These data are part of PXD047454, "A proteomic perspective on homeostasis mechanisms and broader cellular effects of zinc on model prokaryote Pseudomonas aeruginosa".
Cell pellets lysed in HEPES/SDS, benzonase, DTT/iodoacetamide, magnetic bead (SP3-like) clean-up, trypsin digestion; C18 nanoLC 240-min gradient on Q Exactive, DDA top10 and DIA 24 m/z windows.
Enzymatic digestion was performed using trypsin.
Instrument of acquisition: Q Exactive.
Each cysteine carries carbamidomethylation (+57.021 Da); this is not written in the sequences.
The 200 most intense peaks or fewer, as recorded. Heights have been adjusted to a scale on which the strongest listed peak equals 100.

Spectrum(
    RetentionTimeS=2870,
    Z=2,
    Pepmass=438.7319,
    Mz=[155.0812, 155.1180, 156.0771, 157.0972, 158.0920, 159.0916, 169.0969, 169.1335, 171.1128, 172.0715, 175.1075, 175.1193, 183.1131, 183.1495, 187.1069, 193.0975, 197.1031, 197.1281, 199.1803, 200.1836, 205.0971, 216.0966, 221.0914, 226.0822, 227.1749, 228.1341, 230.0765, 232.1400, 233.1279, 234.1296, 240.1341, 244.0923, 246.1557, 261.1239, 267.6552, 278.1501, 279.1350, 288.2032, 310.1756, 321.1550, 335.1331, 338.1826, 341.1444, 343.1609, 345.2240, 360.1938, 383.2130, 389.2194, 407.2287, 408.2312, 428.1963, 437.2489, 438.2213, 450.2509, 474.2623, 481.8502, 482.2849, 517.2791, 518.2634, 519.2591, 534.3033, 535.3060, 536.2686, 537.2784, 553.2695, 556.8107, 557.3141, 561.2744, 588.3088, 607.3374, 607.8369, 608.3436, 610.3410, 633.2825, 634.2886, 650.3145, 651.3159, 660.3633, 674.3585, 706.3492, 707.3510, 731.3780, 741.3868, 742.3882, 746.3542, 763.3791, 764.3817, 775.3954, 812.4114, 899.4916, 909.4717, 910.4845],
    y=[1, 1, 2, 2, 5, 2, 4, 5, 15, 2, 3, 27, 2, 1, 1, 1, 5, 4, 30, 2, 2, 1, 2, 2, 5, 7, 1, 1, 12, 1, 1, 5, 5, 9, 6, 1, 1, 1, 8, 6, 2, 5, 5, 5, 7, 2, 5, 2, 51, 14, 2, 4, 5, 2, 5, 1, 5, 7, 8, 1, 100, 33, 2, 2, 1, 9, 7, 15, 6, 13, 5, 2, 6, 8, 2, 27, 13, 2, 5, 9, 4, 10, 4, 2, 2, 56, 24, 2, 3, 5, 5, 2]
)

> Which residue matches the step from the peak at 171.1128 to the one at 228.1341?
The separation is 57.0213, consistent with glycine (G) at residue mass 57.0215.

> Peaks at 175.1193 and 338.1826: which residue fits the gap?
For a gap of 163.0633, the match is tyrosine (Y), with residue mass 163.0633.

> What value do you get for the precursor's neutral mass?
875.449 Da, i.e. (m/z − 1.00728) × 2.

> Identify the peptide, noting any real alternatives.
- LGGDPVYR, probability 99%

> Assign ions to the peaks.
| m/z | ion |
|---|---|
| 158.0920 | y1-NH3+ |
| 169.1335 | internal-PV-CO |
| 171.1128 | b2+ |
| 175.1193 | y1+ |
| 197.1281 | internal-PV |
| 228.1341 | b3+ |
| 230.0765 | internal-GGD |
| 267.6552 | y4++ |
| 321.1550 | y2-NH3+ |
| 338.1826 | y2+ |
| 343.1609 | b4+ |
| 360.1938 | internal-PVY |
| 517.2791 | y4-NH3+ |
| 534.3033 | y4+ |
| 535.3060 | y4+ M+1 |
| 706.3492 | y6+ |
| 707.3510 | y6+ M+1 |
| 763.3791 | y7+ |
| 764.3817 | y7+ M+1 |
Further peaks fit a co-eluting peptide: YGNAPAMQVAHR (3+, m/z 438.88): b2+ 221.0914, b3+ 335.1331, y3+ 383.2130, y4+ 482.2849, y5+ 610.3410, y6+ 741.3868, y8+ 909.4717